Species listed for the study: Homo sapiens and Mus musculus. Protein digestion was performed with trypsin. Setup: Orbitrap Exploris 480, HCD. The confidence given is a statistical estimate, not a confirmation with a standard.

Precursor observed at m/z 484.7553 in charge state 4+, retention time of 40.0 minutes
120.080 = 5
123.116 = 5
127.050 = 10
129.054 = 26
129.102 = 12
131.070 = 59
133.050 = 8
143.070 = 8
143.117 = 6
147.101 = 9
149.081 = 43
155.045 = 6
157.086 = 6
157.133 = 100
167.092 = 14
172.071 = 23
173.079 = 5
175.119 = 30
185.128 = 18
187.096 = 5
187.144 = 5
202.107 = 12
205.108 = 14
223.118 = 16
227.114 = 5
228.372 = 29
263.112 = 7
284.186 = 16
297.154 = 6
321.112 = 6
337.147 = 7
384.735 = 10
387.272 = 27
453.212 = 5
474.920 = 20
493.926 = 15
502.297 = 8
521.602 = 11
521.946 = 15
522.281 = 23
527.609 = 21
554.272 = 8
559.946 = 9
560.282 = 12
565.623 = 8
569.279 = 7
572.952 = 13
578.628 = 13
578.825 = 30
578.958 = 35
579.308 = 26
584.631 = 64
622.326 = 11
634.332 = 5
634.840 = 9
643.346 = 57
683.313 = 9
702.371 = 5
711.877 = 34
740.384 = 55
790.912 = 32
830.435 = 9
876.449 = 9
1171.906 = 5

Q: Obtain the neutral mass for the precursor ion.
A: Multiplying (m/z − 1.00728) by 4 gives a neutral mass of 1934.992 Da.

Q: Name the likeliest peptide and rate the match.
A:
1. ALGNTGHEIGRQAEDVIR (confidence 99%)

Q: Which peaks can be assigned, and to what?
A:
- 175.12: y1
- 387.27: y3
- 502.30: y4
- 702.37: y6
- 830.44: y7
- 522.28: y9^2+
- 578.83: y10^2+
- 643.35: y11^2+
- 711.88: y12^2+
- 474.92: y12^3+
- 740.38: y13^2+
- 493.93: y13^3+
- 790.91: y14^2+
- 527.61: y14^3+
- 565.62: y15^3+
- 876.45: y16^2+
- 584.63: y16^3+
- 622.33: y17^3+
- 185.13: b2
- 157.13: a2
- 172.07: int GN

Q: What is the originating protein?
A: Dermokine (DMKN, Q6E0U4, Homo sapiens), residues 105 to 122.